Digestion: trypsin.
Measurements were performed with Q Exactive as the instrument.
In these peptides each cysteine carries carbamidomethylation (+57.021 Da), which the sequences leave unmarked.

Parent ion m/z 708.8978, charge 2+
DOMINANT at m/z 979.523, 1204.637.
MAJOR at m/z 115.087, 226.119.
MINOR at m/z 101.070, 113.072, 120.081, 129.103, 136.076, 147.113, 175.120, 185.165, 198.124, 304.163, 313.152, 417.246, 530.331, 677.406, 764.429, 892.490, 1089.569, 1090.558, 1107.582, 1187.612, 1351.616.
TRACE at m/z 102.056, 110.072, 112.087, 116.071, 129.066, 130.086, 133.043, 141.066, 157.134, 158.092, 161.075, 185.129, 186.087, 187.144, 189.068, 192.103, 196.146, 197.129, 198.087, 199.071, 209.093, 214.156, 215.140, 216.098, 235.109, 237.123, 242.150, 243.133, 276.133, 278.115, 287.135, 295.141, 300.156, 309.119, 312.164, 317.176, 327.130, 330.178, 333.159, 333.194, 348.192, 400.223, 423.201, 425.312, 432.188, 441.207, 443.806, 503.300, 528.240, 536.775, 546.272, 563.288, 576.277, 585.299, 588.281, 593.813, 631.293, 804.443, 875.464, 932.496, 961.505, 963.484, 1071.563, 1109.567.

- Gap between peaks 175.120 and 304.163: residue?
  The separation is 129.043, consistent with glutamate (E) at residue mass 129.043.

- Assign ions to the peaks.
  y1 = 175.120, y2 = 304.163, y3 = 417.246, y4 = 530.331, y5 = 677.406, y6 = 764.429, y7 = 892.490, y8 = 979.523, y9 = 1107.582, y10 = 1204.637, y1-NH3 = 158.092, y2-NH3 = 287.135, y3-NH3 = 400.223, y7-NH3 = 875.464, y8-H2O = 961.505, y9-H2O = 1089.569, y9-NH3 = 1090.558, y10-NH3 = 1187.612, y10-H2O^2 = 593.813, a2 = 185.165, int. VP = 197.129, int. QS-H2O = 198.087, int. PQ-CO = 198.124, int. IE-CO = 215.140, int. QS = 216.098, int. PQ = 226.119, int. SF = 235.109, int. IE = 243.133, int. PQS-H2O = 295.141, int. PQS = 313.152, int. SFI = 348.192, int. PQSQ = 441.207, int. PQSQS = 528.240, imm(Q) = 101.070, imm(E) = 102.056, imm(R-NH3) = 112.087, imm(F) = 120.081

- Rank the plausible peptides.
  IVPQSQSFIIER (confident)

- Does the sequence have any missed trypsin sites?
  No missed cleavages.

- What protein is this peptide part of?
  Protein QmcA (HMPREF9195_01783, A0AA87TEC0, Treponema medium), residues 21 to 32.

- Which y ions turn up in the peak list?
  y1, y2, y3, y4, y5, y6, y7, y8, y9 and y10.